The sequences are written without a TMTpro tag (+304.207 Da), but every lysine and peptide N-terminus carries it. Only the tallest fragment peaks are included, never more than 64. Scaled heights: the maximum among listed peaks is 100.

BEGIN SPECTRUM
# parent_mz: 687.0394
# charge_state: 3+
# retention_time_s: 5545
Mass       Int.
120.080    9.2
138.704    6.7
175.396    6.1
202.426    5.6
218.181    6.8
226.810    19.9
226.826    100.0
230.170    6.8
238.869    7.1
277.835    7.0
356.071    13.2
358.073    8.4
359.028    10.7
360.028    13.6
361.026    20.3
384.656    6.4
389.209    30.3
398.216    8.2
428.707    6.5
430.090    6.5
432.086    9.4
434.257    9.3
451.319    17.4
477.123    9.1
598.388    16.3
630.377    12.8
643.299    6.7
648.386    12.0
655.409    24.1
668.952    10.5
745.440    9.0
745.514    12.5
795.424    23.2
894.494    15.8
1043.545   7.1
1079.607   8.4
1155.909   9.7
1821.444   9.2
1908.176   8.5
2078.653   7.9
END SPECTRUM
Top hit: ELTM[Oxidation]VFESFGFK [very strong]
Modified residues: oxidation on M4; Bond coverage: 7 of 11; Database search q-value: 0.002; Residues whose order the peaks leave open: L2-T3, F6-F9
Peak labels:
120.080: imm F
434.257: b1
451.319: y1
598.388: y2
630.377: b3-H2O
648.386: b3
655.409: y3
795.424: b4
894.494: b5

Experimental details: The proteins had been digested by trypsin. The mass spectrometer used for acquisition was Orbitrap Fusion Lumos.